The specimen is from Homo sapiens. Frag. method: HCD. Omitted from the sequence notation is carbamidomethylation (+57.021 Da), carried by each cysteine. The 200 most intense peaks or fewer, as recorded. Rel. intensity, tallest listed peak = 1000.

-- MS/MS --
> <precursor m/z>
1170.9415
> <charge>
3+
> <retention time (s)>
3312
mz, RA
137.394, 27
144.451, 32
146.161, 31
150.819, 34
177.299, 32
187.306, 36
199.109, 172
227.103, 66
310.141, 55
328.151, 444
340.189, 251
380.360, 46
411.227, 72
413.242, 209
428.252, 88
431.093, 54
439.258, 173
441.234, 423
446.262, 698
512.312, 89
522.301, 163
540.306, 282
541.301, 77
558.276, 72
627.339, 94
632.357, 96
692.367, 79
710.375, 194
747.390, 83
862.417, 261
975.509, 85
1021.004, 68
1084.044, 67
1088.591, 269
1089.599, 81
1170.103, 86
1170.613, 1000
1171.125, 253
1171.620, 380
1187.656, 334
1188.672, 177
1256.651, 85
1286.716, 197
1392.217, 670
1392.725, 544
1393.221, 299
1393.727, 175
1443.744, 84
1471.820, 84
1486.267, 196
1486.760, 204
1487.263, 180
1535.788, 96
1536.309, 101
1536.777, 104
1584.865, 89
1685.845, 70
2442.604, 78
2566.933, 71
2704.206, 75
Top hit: TPEIVSTPSSPEEEDKSILNAVVLIDDSVPTTK, very high
PTMs: none
Monoisotopic mass: 3509.7876 Da
Organism: Homo sapiens
Measured neutral mass: 3509.803 Da
Matched peaks:
446.26	y4
632.36	y6
747.39	y7
862.42	y8
975.51	y9
1088.59	y10
1187.66	y11
1286.72	y12
1471.82	y14
1584.87	y15
1256.65	y23^2
1392.22	y26^2
1486.27	y28^2
1535.79	y29^2
199.11	b2
328.15	b3
441.23	b4
540.31	b5
627.34	b6
428.25	y4-18
310.14	b3-18
522.30	b5-18
710.38	b7-18
413.24	a4
512.31	a5
227.10	int. PE
340.19	int. PEI
439.26	int. PEIV
1089.60	y10 iso1
1392.73	y26^2 iso1
1393.22	y26^2 iso2
1393.73	y26^2 iso3
1486.76	y28^2 iso1
1487.26	y28^2 iso2